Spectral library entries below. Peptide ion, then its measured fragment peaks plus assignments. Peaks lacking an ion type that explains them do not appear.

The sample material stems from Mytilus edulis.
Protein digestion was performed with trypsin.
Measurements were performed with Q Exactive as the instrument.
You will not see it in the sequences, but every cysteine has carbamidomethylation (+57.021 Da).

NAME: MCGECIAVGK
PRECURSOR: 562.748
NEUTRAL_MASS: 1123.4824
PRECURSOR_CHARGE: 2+
ProductMz    Relative     Ion
--------------------------------------
84.045       0.099        imm E-H2O
84.081       0.276        imm K-NH3
86.097       0.261        imm L/I
102.055      0.074        imm E
104.053      1.000        imm M
129.102      0.302        y1-H2O
130.086      0.147        y1-NH3
133.043      0.262        imm C(cam)
147.112      0.170        y1
186.123      0.115        y2-H2O
187.107      0.058        y2-NH3
204.134      0.649        y2
218.059      0.068        internal CG
246.126      0.065        internal CI-CO
264.082      0.131        a2
274.121      0.061        internal CI
292.078      0.229        b2
303.202      0.260        y3
345.158      0.155        internal CIA
347.101      0.321        internal CGE
349.098      0.048        b3
374.239      0.342        y4
444.227      0.051        internal CIAV
460.185      0.064        internal GECI
487.322      0.097        y5
497.227      0.079        y9²⁺
507.132      0.057        internal CGEC
647.355      0.185        y6
776.392      0.070        y7
833.417      0.479        y8
993.448      0.206        y9
$$$$
Confidence: 0.99

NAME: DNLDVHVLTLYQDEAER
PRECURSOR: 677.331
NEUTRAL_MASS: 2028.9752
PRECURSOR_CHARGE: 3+
ProductMz    Relative     Ion
--------------------------------------
175.118      1.000        y1
202.082      0.145        a2
230.076      0.629        b2
375.198      0.376        y3
504.242      0.659        y4
619.265      0.329        y5
730.297      0.608        y6-NH3
793.382      0.261        b7
910.388      0.979        y7
989.496      0.843        b9-H2O
990.487      0.256        b9-NH3
1237.612     0.257        y10
$$$$
Confidence: 0.99

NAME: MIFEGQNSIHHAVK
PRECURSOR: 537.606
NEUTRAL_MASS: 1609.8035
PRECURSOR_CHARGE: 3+
ProductMz    Relative     Ion
--------------------------------------
120.081      1.000        imm F
129.102      0.193        y1-H2O
130.086      0.130        y1-NH3
147.112      0.180        y1
186.088      0.099        internal GQ
209.103      0.079        internal HA
217.136      0.937        a2
245.131      0.143        b2
246.181      0.084        y2
249.123      0.223        internal FE-CO
275.124      0.065        internal HH
277.118      0.159        internal FE
308.170      0.042        internal HAV
317.217      0.080        y3
334.140      0.041        internal FEG
454.276      0.203        y4
545.791      0.105        y10²⁺
591.334      0.203        y5
601.306      0.085        y11-H2O²⁺
610.312      0.061        y11²⁺
683.845      0.108        y12²⁺
704.419      0.068        y6
791.451      0.120        y7
905.494      0.139        y8
1073.538     0.058        y10-NH3
1090.574     0.157        y10
$$$$
Confidence: 0.99

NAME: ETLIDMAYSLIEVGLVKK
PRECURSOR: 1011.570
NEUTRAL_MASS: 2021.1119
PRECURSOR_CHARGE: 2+
ProductMz    Relative     Ion
--------------------------------------
147.113      0.100        y1
199.179      0.139        internal LI-CO
213.087      0.833        b2-H2O
227.175      0.111        internal LI
231.096      0.339        b2
243.132      0.121        internal IE
275.206      0.133        y2
326.170      0.991        b3-H2O
342.199      0.384        internal LID
344.180      0.610        b3
544.380      0.655        y5
554.284      0.164        b5-H2O
643.448      0.166        y6
772.485      0.200        y7
885.572      0.197        y8
1085.696     0.858        y10
1248.767     1.000        y11
1319.780     0.705        y12
1450.840     0.511        y13
1565.861     0.830        y14
1678.931     0.170        y15
1679.939     0.225        y15 13C
$$$$
Confidence: 0.90